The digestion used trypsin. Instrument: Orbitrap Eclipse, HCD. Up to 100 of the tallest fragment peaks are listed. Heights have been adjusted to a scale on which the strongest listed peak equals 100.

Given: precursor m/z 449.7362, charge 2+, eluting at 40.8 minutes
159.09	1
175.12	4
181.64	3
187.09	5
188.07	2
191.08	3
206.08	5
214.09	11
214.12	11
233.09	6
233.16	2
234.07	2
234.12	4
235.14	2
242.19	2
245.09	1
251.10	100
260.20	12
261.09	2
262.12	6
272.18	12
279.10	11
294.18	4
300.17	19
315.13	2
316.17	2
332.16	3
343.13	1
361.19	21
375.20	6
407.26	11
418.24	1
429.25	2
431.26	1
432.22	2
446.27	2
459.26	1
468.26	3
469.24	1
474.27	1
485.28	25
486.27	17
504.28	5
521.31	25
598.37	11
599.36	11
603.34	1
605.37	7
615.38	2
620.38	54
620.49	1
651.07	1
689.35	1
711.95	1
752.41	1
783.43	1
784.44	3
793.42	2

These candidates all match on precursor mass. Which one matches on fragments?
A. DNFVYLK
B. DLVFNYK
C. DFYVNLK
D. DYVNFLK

Candidate D: DYVNFLK. b and y ions with a match: 2 for A, 1 for B, 2 for C and 6 for D.

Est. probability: 0.99
Peak annotations:
214.12 → int. VN
234.12 → int. NF-CO
242.19 → y2-H2O
251.10 → a2
260.20 → y2
261.09 → b2-H2O
262.12 → int. NF
279.10 → b2
361.19 → int. VNF
375.20 → int. NFL
407.26 → y3
474.27 → int. VNFL
504.28 → y4-NH3
521.31 → y4
603.34 → y5-NH3
620.38 → y5
783.43 → y6